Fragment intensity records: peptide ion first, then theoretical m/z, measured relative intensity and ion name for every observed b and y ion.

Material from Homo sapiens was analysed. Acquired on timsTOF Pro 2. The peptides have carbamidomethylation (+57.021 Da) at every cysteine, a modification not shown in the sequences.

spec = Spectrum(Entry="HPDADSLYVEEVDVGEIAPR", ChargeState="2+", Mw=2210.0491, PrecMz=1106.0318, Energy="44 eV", m_z=np.array([235.119,343.209,350.146,456.293,536.210,623.242,642.357,741.425,856.452,899.389,998.458]), I=np.array([0.73,0.84,0.25,0.53,0.20,0.91,0.24,0.38,0.42,1.00,0.22]), annotation=["b2","y3","b3","y4","b5","b6","y6","y7","y8","b8","b9"])

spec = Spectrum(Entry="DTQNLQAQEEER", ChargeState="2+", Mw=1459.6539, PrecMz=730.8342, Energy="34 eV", m_z=np.array([459.183,562.247,572.267,690.305,700.326,761.342,889.401,1002.485,1116.528]), I=np.array([0.51,1.00,0.32,0.54,0.52,0.93,0.80,0.26,0.42]), annotation=["b4","y4","b5","y5","b6","y6","y7","y8","y9"])

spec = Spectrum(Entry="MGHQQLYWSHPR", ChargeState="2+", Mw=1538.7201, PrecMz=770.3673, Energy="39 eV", m_z=np.array([272.172,326.128,409.231,454.187,496.263,582.245,682.342,695.329,845.405,858.393,958.489,1044.472,1086.548,1214.607]), I=np.array([0.71,0.39,1.00,0.52,0.40,0.44,0.35,0.55,0.51,0.11,0.19,0.38,0.23,0.36]), annotation=["y2","b3","y3","b4","y4","b5","y5","b6","y6","b7","y7","b8","y8","y9"])

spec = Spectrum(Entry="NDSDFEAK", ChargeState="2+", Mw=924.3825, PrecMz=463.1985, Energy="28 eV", m_z=np.array([347.193,432.136,494.261,609.288,696.320,811.347]), I=np.array([0.57,0.82,0.84,0.80,1.00,0.80]), annotation=["y3","b4","y4","y5","y6","y7"])

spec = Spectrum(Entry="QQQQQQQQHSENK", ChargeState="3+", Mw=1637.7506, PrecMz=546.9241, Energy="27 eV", m_z=np.array([257.124,261.156,307.648,385.183,390.198,435.707,499.736,513.242,563.765,614.289,625.287,627.795,641.300,691.824,742.348,769.359,998.465]), I=np.array([0.45,0.70,0.51,1.00,0.29,0.74,0.93,0.56,0.39,0.31,0.48,0.50,0.25,0.62,0.32,0.30,0.13]), annotation=["b2","y2","y5(2+)","b3","y3","y7(2+)","y8(2+)","b4","y9(2+)","y5","b10(2+)","y10(2+)","b5","y11(2+)","y6","b6","y8"])

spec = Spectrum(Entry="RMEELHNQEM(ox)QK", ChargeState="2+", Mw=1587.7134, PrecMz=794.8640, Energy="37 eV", m_z=np.array([275.171,417.191,422.207,546.234,551.249,659.318,679.308,793.351,796.377,910.420,930.410,1038.479,1043.494,1167.521]), I=np.array([0.26,0.69,0.11,0.62,0.39,1.00,0.11,0.34,0.85,0.23,0.10,0.29,0.27,0.31]), annotation=["y2","b3","y3","b4","y4","b5","y5","y6","b6","b7","y7","b8","y8","b9"])

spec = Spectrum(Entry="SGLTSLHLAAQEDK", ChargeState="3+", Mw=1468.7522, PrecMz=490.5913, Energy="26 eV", m_z=np.array([556.291,606.815,661.315,663.357,691.867,911.458]), I=np.array([0.28,1.00,0.51,0.57,0.27,0.24]), annotation=["y10(2+)","y11(2+)","y6","y12(2+)","y13(2+)","y8"])

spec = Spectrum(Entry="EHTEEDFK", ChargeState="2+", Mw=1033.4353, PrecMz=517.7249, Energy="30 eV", m_z=np.array([267.109,294.181,368.156,409.208,497.199,538.251,626.242,667.293,741.269,768.341,888.337,905.400]), I=np.array([0.53,0.60,0.26,0.37,0.17,0.25,0.19,0.23,0.53,1.00,0.04,0.15]), annotation=["b2","y2","b3","y3","b4","y4","b5","y5","b6","y6","b7","y7"])